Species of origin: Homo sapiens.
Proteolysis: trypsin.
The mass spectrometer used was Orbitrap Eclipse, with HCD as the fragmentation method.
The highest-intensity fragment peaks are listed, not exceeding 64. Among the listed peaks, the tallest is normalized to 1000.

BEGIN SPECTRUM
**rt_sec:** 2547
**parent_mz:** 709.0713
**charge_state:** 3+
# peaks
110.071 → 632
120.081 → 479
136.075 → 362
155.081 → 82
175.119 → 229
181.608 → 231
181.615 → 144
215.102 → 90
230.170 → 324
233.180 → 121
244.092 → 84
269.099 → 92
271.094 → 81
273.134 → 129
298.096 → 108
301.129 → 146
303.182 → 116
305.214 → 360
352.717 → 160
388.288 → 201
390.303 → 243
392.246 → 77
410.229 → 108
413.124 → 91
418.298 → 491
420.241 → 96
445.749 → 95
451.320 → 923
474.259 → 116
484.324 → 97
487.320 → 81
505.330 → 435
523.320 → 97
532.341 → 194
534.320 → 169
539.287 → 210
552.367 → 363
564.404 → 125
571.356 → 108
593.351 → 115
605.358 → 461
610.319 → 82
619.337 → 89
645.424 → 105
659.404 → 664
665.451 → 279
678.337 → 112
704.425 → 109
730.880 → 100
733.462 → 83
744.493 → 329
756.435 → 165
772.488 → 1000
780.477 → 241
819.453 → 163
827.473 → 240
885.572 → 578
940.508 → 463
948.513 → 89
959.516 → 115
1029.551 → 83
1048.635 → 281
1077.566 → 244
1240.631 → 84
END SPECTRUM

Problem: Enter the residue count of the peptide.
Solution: Number of residues: 13.

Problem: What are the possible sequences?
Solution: [TMTpro]-LSPGIIYHC[Carbamidomethyl]DLTK[TMTpro]
Posterior probability: 0.99

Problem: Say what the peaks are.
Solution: 451.320 [y1]; 552.367 [y2]; 665.451 [y3]; 780.477 [y4]; 940.508 [y5]; 1077.566 [y6]; 539.287 [y6 2+]; 1240.631 [y7]; 418.298 [b1]; 505.330 [b2]; 659.404 [b4]; 772.488 [b5]; 885.572 [b6]; 1048.635 [b7]; 593.351 [b8 2+]; 730.880 [b10 2+]; 487.320 [b2-H2O]; 390.303 [a1]; 744.493 [a5]; 155.081 [PG internal]; 273.134 [YH-CO internal]; 298.096 [HC[Carbamidomethyl] internal]; 301.129 [YH internal]; 413.124 [HC[Carbamidomethyl]D internal]; 110.071 [imm(H)]; 136.075 [imm(Y)]; 305.214 [cleaved tag]